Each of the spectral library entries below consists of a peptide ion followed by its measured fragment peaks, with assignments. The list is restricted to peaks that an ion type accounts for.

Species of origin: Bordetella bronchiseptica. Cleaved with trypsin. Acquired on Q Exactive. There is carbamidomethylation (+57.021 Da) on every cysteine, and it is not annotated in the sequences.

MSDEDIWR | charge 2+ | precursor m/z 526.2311
102.055; 11.93% [Imm-E] / 104.053; 100.00% [Imm-M] / 112.087; 17.10% [Imm-R-NH3] /
158.092; 20.18% [y1-NH3] / 159.092; 31.98% [Imm-W] / 175.119; 97.71% [y1] /
191.085; 29.96% [a2] / 219.080; 11.22% [b2] / 344.171; 23.68% [y2-NH3] /
360.103; 10.19% [internal DED] / 361.199; 21.46% [y2] / 474.282; 42.87% [y3] /
589.308; 22.56% [y4] / 718.352; 28.69% [y5] / 833.383; 27.64% [y6] /
920.410; 54.69% [y7]
How sure: 99%

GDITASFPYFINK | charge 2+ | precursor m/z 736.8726
120.081; 42.49% [Imm-F] / 129.102; 70.75% [y1-H2O] / 130.086; 19.62% [y1-NH3] /
136.075; 19.68% [Imm-Y] / 147.113; 31.41% [y1] / 244.129; 24.88% [y2-NH3] /
258.144; 16.57% [a3] / 261.155; 85.23% [y2] / 286.139; 27.70% [b3] /
369.176; 30.53% [b4-H2O] / 374.239; 47.05% [y3] / 387.186; 21.70% [b4] /
408.191; 100.00% [internal FPY] / 781.423; 92.47% [y6] / 928.493; 25.95% [y7] /
1015.523; 28.43% [y8] / 1086.562; 22.22% [y9] / 1187.603; 12.91% [y10]
How sure: 99%

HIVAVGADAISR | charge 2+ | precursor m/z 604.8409
110.072; 100.00% [Imm-H] / 112.088; 7.50% [Imm-R-NH3] / 158.093; 9.87% [y1-NH3] /
175.119; 32.13% [y1] / 223.156; 53.16% [a2] / 251.150; 27.33% [b2] /
332.208; 14.12% [b3-H2O] / 375.236; 5.12% [y3] / 446.271; 9.02% [y4] /
632.340; 5.76% [y6] / 689.365; 8.49% [y7] / 788.427; 5.19% [y8] /
859.468; 14.19% [y9] / 958.533; 29.59% [y10] / 1071.619; 8.13% [y11]
How sure: 99%

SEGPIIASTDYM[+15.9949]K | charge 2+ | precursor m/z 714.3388
102.055; 21.32% [Imm-E] / 129.103; 48.01% [y1-H2O] / 130.087; 16.92% [y1-NH3] /
136.076; 42.69% [Imm-Y] / 147.113; 25.17% [y1] / 189.087; 60.69% [a2] /
217.082; 38.38% [b2] / 230.150; 14.59% [y2-CH4SO] / 256.093; 13.90% [b3-H2O] /
268.166; 67.51% [internal GPI] / 274.103; 20.43% [b3] / 284.125; 34.77% [internal EGP] /
294.148; 36.91% [y2] / 353.145; 14.88% [b4-H2O] / 371.156; 22.34% [b4] /
393.212; 21.20% [y3-CH4SO] / 456.246; 24.13% [a5] / 457.210; 25.79% [y3] /
466.230; 16.66% [b5-H2O] / 484.241; 18.99% [b5] / 673.286; 15.33% [y5] /
696.321; 34.91% [y6-CH4SO] / 760.321; 49.80% [y6] / 767.357; 78.50% [y7-CH4SO] /
831.355; 100.00% [y7] / 880.443; 60.58% [y8-CH4SO] / 944.441; 65.72% [y8] /
1211.594; 13.09% [y11]
How sure: 99%

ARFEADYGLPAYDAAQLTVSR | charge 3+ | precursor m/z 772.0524
101.071; 19.92% [Imm-Q] / 102.055; 8.64% [Imm-E] / 120.081; 45.41% [Imm-F] /
136.076; 100.00% [Imm-Y] / 141.102; 51.12% [internal PA-CO] / 143.118; 8.81% [internal GL-CO] /
158.092; 8.75% [y1-NH3] / 159.076; 8.42% [internal AD-CO] / 169.097; 67.68% [internal PA] /
171.113; 8.75% [internal GL] / 173.129; 10.66% [internal TV-CO] / 175.119; 44.90% [y1] /
183.113; 7.24% [internal TV-H2O] / 187.072; 7.98% [internal AD] / 200.103; 10.31% [internal AQ] /
201.123; 8.33% [internal TV] / 245.127; 8.56% [y2-NH3] / 262.153; 15.89% [y2] /
279.097; 10.99% [internal DY] / 332.161; 13.73% [internal PAY] / 350.135; 8.72% [internal ADY] /
361.219; 14.51% [y3] / 447.186; 39.45% [internal PAYD] / 462.267; 31.40% [y4] /
504.257; 7.39% [b4] / 575.352; 29.10% [y5] / 690.320; 46.61% [b6] /
703.412; 30.10% [y6] / 774.448; 40.26% [y7] / 845.484; 43.16% [y8] /
910.404; 68.02% [b8] / 960.510; 48.88% [y9] / 995.494; 71.44% [a9] /
1023.489; 87.50% [b9] / 1123.572; 41.36% [y10] / 1163.583; 9.79% [a11] /
1191.577; 11.08% [b11] / 1194.607; 22.60% [y11] / 1291.666; 41.21% [y12]
How sure: 99%